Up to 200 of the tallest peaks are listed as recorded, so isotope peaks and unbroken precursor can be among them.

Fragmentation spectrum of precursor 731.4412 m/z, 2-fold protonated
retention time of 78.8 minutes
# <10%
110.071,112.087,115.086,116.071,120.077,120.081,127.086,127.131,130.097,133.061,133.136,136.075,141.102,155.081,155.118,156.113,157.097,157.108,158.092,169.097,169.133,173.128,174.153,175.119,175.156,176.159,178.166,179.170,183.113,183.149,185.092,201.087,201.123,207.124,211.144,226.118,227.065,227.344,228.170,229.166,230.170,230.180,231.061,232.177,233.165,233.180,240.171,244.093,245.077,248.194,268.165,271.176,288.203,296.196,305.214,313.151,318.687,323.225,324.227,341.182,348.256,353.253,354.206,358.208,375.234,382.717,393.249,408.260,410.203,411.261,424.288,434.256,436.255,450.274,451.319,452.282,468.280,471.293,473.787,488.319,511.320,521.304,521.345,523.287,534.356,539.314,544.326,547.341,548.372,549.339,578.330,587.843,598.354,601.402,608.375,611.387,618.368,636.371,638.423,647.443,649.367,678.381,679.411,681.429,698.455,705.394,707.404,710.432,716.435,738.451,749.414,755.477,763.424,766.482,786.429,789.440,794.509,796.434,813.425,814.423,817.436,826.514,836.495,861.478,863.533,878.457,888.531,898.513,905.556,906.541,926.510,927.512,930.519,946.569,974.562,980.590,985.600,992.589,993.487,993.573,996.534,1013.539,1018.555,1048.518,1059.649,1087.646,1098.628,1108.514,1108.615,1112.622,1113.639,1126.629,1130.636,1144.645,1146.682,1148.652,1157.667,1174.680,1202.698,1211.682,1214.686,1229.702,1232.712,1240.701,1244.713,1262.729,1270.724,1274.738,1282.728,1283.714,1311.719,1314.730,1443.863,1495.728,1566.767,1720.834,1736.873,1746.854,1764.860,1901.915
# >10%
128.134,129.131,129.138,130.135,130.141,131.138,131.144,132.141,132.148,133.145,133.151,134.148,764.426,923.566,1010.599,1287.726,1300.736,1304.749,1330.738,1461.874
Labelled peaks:
175.119: y1
288.203: y2
375.234: y3
488.319: y4
601.402: y5
698.455: y6
755.477: y7
826.514: y8
923.566: y9
1010.599: y10
452.282: b1
539.314: b2
636.371: b3
707.404: b4
764.426: b5
861.478: b6
974.562: b7
1087.646: b8
1174.680: b9
157.108: y1-H2O
158.092: y1-NH3
271.176: y2-NH3
358.208: y3-NH3
471.293: y4-NH3
681.429: y6-NH3
738.451: y7-NH3
905.556: y9-H2O
906.541: y9-NH3
992.589: y10-H2O
993.573: y10-NH3
521.304: b2-H2O
424.288: a1
511.320: a2
608.375: a3
679.411: a4
946.569: a7
1059.649: a8
1146.682: a9
1461.874: parent
226.118: internal PAG
268.165: internal GPI
313.151: internal SPAG
324.227: internal PIL
411.261: internal PILS
436.255: internal PAGPI
549.339: internal PAGPIL
112.087: R-NH3 immonium
120.081: F immonium
305.214: intact tag
127.131: reporter ion
128.134: reporter ion
129.131: reporter ion
129.138: reporter ion
130.135: reporter ion
130.141: reporter ion
131.138: reporter ion
131.144: reporter ion
132.141: reporter ion
132.148: reporter ion
133.136: reporter ion
133.145: reporter ion
133.151: reporter ion
134.148: reporter ion
Candidates, best first: {"[TMTpro]-FSPAGPILSIR": 0.99}
Modifications: a TMTpro tag on the N-terminus | Calculated monoisotopic mass: 1460.8676 Da | Mass error: +0.2 ppm | Share of listed intensity explained: 59% | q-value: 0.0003 | Stretches of unproven order: none

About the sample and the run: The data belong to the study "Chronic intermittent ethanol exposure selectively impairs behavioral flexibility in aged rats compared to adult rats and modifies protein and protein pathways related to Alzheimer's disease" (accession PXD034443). This one is from Rattus norvegicus. Recorded for this sample: material: hippocampus; time: aged (70 weeks old at start); tmt mix: ethanol gavage and water gavage rats; fraction: 18. For digestion, trypsin was used. The experiment used Q Exactive HF as its mass spectrometer.